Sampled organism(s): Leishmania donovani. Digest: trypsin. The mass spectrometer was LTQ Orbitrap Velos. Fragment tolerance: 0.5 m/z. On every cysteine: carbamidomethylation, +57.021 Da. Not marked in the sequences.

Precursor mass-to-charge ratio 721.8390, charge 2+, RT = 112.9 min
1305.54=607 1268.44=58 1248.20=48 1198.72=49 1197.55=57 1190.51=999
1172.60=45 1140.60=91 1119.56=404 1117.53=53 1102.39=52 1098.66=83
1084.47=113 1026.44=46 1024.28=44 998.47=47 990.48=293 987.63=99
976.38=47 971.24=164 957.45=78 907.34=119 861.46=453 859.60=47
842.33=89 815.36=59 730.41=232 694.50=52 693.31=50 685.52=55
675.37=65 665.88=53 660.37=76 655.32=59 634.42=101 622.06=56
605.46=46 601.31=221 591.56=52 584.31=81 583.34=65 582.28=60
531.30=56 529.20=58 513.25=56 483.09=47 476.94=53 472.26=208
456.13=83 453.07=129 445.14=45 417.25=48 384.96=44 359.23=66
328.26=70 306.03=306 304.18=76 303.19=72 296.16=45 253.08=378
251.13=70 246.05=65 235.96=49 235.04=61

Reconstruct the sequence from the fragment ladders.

Precursor m/z 721.8390 at 2+ works out to 1441.663 Da neutral mass.

y fragments, read from the C-terminus, starting with one water and one proton (19.018):
y2 246.05: +227.03 = possibly A + R, or K/Q + V, or L/I + N
y3 359.23: +113.18 = L/I
y4 472.26: +113.03 = L/I
y5 601.31: +129.05 = E
y6 730.41: +129.10 = E
y7 861.46: +131.05 = M
y8 990.48: +129.02 = E
y9 1119.56: +129.08 = E
y10 1190.51: +70.95 = A
y11 1305.54: +115.03 = D
Delta mass, final y ion to intact peptide (MH+): 137.13 = H

The b ions, taken from the N-terminus, build up from a proton (1.007):
b2 253.08: +252.07 = possibly D + H
b4 453.07: +199.99 = possibly A + E, or L/I + S, or T + V
b5 582.28: +129.21 = E
b7 842.33: +260.05 = possibly E + M, or F + L/I, or L/I + M(+15.99), or P + Y
b8 971.24: +128.91 = E
b9 1084.47: +113.23 = L/I
b10 1197.55: +113.08 = L/I
b11 1268.44: +70.89 = A
From the last b ion to the whole peptide (MH+, less water): 156.22 = R

matched_peptide = HDAEEMEELLAR; calculated_mass = 1441.651 Da. Note that the steps do not separate L from I.

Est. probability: 99%
Annotated peaks:
* 235.04 = b2-H2O
* 246.05 = y2
* 253.08 = b2
* 296.16 = a3
* 306.03 = b3-H2O
* 359.23 = y3
* 453.07 = b4
* 472.26 = y4
* 582.28 = b5
* 583.34 = y5-H2O
* 584.31 = y5-NH3
* 601.31 = y5
* 730.41 = y6
* 842.33 = b7
* 861.46 = y7
* 971.24 = b8
* 990.48 = y8
* 1084.47 = b9
* 1119.56 = y9
* 1172.60 = y10-H2O
* 1190.51 = y10
* 1197.55 = b10
* 1198.72 = b10 13C
* 1268.44 = b11
* 1305.54 = y11